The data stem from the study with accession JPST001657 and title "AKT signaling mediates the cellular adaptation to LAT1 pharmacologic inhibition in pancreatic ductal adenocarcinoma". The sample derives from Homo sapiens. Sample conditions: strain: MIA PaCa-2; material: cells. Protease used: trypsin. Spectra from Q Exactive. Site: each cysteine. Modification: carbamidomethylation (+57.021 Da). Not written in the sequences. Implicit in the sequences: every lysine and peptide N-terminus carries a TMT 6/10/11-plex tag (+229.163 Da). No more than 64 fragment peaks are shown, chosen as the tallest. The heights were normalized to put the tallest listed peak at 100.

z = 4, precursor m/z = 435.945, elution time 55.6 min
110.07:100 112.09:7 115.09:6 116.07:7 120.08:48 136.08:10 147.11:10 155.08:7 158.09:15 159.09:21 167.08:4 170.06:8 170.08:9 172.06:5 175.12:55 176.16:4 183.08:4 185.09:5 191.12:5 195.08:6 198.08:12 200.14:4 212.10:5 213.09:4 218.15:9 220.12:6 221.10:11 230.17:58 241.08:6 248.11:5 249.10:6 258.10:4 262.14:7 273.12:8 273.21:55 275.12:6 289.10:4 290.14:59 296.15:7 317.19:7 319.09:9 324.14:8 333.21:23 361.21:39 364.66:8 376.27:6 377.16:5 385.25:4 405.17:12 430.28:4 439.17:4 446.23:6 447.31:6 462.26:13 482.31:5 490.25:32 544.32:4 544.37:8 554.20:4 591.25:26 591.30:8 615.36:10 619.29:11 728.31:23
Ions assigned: 175.12 y1+ | 290.14 y2+ | 405.17 y3+ | 591.25 y4+ | 728.31 y5+ | 364.66 y5++ | 361.21 b1+ | 490.25 b2+ | 619.29 b3+ | 158.09 y1-NH3+ | 273.12 y2-NH3+ | 333.21 a1+ | 462.26 a2+ | 591.30 a3+ | 275.12 int HH | 296.15 int HW-CO | 324.14 int HW | 439.17 int HWD | 554.20 int HWDD | 110.07 imm. H | 112.09 imm. R-NH3 | 159.09 imm. W | 230.17 cleaved tag
Putative peptide: MEEEQHHWDDR
Assignment confidence: firm
Alternative assignments: n/a
PTMs: only the fixed ones
Intensity explained: 61%
Backbone bonds with an ion: 8 of 10
Protein match: Zinc finger RNA-binding protein (ZFR, Q96KR1)
Protein positions: 671-681
Taxon: Homo sapiens
Order not fixed by the main ion series: E4-H6